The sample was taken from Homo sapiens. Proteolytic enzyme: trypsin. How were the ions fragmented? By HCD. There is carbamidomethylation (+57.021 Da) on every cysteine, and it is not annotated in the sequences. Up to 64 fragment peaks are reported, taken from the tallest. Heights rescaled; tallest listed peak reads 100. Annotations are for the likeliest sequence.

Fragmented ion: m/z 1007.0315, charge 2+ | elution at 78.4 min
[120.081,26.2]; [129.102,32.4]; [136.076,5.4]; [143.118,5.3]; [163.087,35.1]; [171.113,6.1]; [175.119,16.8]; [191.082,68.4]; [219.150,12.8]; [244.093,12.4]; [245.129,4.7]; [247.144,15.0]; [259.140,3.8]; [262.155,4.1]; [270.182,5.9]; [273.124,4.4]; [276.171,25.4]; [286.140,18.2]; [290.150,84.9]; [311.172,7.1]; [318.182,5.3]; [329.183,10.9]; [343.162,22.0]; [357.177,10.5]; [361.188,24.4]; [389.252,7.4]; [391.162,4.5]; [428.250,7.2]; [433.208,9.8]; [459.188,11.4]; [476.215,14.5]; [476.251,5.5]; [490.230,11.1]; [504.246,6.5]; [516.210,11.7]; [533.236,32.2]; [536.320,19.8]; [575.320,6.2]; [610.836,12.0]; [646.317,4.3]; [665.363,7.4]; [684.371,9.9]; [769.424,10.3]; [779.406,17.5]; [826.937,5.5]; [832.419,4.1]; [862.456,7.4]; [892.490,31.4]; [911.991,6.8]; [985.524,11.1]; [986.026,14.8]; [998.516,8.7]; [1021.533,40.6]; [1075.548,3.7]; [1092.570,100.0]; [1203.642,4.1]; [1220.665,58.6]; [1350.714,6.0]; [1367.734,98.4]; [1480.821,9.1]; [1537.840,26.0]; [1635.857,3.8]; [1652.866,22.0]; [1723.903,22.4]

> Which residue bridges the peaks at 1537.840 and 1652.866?
The interval measures 115.026 and matches aspartate (D), residue mass 115.027.

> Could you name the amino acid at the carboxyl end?
Arginine (R).

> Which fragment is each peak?
175.119 y1 +R | 389.252 y3 +LT | 536.320 y4 +F | 665.363 y5 +E | 779.406 y6 +N | 892.490 y7 +L | 1021.533 y8 +E | 1092.570 y9 +A | 1220.665 y10 +K | 610.836 y10^2 | 1367.734 y11 +F | 684.371 y11^2 | 1480.821 y12 +I | 1537.840 y13 +G | 769.424 y13^2 | 1652.866 y14 +D | 826.937 y14^2 | 1723.903 y15 +A | 862.456 y15^2 | 911.991 y16^2 +V | 191.082 b1 +[+43.0058]-F | 290.150 b2 +V | 361.188 b3 +A | 476.215 b4 +D | 533.236 b5 +G | 646.317 b6 +I | 259.140 y2-17 | 1075.548 y9-17 | 1203.642 y10-17 | 1350.714 y11-17 | 163.087 a1 | 262.155 a2 | 998.516 p-17^2 | 143.118 VA-28 internal | 171.113 VA internal | 244.093 NE internal | 276.171 FK internal | 286.140 VAD internal | 311.172 KAE-18 internal | 318.182 GIF internal | 329.183 KAE internal | 343.162 VADG internal | 357.177 ELN internal | 391.162 NEF internal | 433.208 DGIF internal | 476.251 FKAE internal | 504.246 LNEF internal | 120.081 Imm-F

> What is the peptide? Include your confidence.
  [+43.0058]-FVADGIFKAELNEFLTR: 99%

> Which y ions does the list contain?
y1, y3, y4, y5, y6, y7, y8, y9, y10, y11, y12, y13, y14, y15 and y16.

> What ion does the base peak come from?
The signal at m/z 1092.570 is annotated y9: the last 9 residues (AELNEFLTR), charge 1+.

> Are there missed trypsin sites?
Cleavage did not occur after K8; the total is 1.